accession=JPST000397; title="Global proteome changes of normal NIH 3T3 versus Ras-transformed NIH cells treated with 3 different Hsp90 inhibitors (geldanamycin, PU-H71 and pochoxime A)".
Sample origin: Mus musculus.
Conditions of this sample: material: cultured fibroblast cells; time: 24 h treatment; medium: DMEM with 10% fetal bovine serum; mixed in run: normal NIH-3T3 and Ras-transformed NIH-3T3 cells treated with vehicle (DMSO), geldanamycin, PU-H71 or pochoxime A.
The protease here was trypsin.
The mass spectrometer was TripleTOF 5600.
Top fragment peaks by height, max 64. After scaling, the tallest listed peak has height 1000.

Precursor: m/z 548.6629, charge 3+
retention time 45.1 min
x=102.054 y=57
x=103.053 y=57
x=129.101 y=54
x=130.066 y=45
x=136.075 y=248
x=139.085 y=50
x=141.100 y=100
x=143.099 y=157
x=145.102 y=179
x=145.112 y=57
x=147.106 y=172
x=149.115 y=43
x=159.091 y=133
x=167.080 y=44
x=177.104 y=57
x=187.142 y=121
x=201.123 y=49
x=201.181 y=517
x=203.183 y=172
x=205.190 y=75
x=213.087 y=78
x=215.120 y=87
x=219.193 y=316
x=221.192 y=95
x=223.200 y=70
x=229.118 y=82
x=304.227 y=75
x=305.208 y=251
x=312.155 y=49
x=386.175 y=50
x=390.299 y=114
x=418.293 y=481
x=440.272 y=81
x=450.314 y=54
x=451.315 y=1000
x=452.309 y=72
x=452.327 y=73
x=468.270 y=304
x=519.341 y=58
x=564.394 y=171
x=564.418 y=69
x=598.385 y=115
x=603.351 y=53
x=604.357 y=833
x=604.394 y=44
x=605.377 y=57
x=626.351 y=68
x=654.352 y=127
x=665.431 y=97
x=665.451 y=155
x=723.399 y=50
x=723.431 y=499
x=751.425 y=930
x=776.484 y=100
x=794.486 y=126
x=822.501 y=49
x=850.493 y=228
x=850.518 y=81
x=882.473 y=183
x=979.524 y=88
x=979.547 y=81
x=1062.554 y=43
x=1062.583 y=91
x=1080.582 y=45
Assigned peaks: 451.315 is y1, 751.425 is b4, 604.357 is b3, 723.431 is a4, 418.293 is b1, 305.208 is intact tag, 850.493 is b5, 564.394 is y2, 665.451 is y3, 794.486 is y4, 390.299 is a1, 776.484 is y4-H2O, 979.524 is b6, 229.118 is int. VE, 519.341 is a2, 102.054 is E immonium, 822.501 is a5, 201.123 is int. VE-CO, 1080.582 is b7
Match: (itraq8)-IEGFVETLK(itraq8) [99%]
Mods: an iTRAQ 8-plex tag on the N-terminus and an iTRAQ 8-plex tag on K9; Formula: C62[13C]14H126N16[15N]2O21; Precursor mass error: -5.3 ppm; Explained intensity: 52%; Species: Mus musculus; Neutral mass: 1642.967 Da